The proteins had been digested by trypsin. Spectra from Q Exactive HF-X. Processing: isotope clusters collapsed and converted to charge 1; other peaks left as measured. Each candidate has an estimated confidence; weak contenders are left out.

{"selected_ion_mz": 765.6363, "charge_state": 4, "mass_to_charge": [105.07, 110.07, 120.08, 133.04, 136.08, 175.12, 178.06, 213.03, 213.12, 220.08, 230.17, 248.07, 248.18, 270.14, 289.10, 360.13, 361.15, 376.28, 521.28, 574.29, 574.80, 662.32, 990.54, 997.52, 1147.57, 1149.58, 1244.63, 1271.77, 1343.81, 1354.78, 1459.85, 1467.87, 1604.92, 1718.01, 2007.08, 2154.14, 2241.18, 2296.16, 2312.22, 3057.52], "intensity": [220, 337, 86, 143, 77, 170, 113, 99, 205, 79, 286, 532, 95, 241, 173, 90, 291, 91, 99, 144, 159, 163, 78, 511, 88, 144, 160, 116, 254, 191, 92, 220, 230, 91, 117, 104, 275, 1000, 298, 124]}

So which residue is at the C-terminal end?
Arginine, symbol R.

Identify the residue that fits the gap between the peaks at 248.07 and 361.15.
Delta = 113.08; match: leucine or isoleucine (L/I) (residue mass 113.08).

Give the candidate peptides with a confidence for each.
SC(cam)LVC(cam)QASFC(cam)ELHLK(tmt)PHLEGAAFR [99%]

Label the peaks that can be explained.
110.07	imm H
120.08	imm F
133.04	imm C(cam)
175.12	y1
220.08	a2
230.17	cleaved tag
248.07	b2
289.10	internal-C(cam)Q
360.13	internal-C(cam)QA
361.15	b3
521.28	y5
997.52	y9
1354.78	y10
1467.87	y11
1604.92	y12
1718.01	y13
2007.08	y15
2154.14	y16
2241.18	y17
2312.22	y18